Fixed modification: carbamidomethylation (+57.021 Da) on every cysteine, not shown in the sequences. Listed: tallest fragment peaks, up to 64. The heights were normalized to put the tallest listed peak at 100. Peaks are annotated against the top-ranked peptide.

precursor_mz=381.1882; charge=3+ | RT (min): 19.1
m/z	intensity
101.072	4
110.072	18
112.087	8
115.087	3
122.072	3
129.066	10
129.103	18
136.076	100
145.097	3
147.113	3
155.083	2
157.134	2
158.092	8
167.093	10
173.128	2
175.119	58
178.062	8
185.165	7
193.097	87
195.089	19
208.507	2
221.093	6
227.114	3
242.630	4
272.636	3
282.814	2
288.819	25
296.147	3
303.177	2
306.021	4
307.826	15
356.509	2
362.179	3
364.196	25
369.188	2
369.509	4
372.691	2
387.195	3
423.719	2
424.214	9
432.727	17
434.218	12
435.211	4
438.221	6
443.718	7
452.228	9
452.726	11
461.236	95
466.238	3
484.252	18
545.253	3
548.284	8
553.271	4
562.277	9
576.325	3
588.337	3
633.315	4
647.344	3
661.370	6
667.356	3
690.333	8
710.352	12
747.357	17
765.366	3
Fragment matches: 175.119 is y1, 387.195 is y3, 484.252 is y4, 242.630 is y4^2, 364.196 is y6^2, 432.727 is y7^2, 288.819 is y7^3, 461.236 is y8^2, 307.826 is y8^3, 362.179 is y9^3, 221.093 is b2, 158.092 is y1-NH3, 369.188 is y3-H2O, 466.238 is y4-H2O, 710.352 is y6-NH3, 423.719 is y7-H2O^2, 424.214 is y7-NH3^2, 452.228 is y8-H2O^2, 452.726 is y8-NH3^2, 193.097 is a2, 167.093 is int. GH-CO, 195.089 is int. GH, 438.221 is int. GHSR, 110.072 is immonium H, 112.087 is immonium R-NH3, 136.076 is immonium Y
Proposed sequence: GYGHSRPPDR (0.99)
Modified residues: none | Formula: C48H72N18O15 | Theoretical neutral mass: 1140.5425 Da | Precursor error: +0.3 ppm | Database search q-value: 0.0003 | From protein: Serine hydrolase BPHL (BPHL, Q86WA6) | Protein positions: 98-107 | Taxon: Homo sapiens | Stretches of unproven order: S5-R6, P8-D9

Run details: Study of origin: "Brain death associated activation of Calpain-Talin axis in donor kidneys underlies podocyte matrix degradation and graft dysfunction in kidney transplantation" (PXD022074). Derived from Homo sapiens. Sample details: run type: fraction series; material: kidney cortex biopsy, pooled; fraction: gel slice 18. The digest was prepared with trypsin. Instrument: Q Exactive HF.